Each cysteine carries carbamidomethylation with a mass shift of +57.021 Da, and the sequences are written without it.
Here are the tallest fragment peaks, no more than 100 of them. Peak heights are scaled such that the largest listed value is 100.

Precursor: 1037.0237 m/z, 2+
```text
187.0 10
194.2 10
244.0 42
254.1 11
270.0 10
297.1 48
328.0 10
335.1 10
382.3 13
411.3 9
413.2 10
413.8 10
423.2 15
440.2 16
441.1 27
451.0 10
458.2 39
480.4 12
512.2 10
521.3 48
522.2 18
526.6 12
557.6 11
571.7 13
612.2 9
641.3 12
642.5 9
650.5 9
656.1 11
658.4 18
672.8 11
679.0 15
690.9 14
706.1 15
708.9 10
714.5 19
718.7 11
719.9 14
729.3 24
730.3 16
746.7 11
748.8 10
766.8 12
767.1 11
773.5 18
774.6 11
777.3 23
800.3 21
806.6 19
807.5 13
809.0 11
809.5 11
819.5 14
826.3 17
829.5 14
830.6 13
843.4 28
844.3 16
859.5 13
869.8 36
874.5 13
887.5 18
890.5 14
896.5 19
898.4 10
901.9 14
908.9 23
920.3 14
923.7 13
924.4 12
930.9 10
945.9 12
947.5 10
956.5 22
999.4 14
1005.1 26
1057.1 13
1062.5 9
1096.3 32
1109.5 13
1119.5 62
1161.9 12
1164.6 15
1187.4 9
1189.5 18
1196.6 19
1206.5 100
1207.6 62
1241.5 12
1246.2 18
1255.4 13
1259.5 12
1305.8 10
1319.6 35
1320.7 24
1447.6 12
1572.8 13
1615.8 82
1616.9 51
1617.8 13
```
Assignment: DAGLTPAQISYINAHGTSTR, probability 99%
Modified residues: none; Theoretical neutral mass: 2072.0287 Da; Precursor mass error: +2.0 ppm; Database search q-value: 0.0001; Taxon: Trichodesmium erythraeum; Order taken from the database: D1-A2, L4-T5, P6-A7, G16-R20
Assigned peaks: 187.0 is b2, 244.0 is b3, 440.2 is b5-H2O, 458.2 is b5, 521.3 is y5, 522.2 is y5 M+1, 641.3 is y6-NH3, 658.4 is y6, 729.3 is y7, 843.4 is y8, 844.3 is y8 M+1, 956.5 is y9, 1119.5 is y10, 1189.5 is y11-NH3, 1206.5 is y11, 1207.6 is y11 M+1, 1319.6 is y12, 1320.7 is y12 M+1, 1447.6 is y13, 1615.8 is y15, 1616.9 is y15 M+1

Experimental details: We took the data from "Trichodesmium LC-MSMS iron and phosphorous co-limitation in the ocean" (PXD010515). Taxonomy: Trichodesmium erythraeum IMS101. Experimental condition: strain: IMS101. The digest was prepared with trypsin. Data were collected on Orbitrap Fusion. Low-resolution MS/MS; allow 0.5 m/z on fragment masses.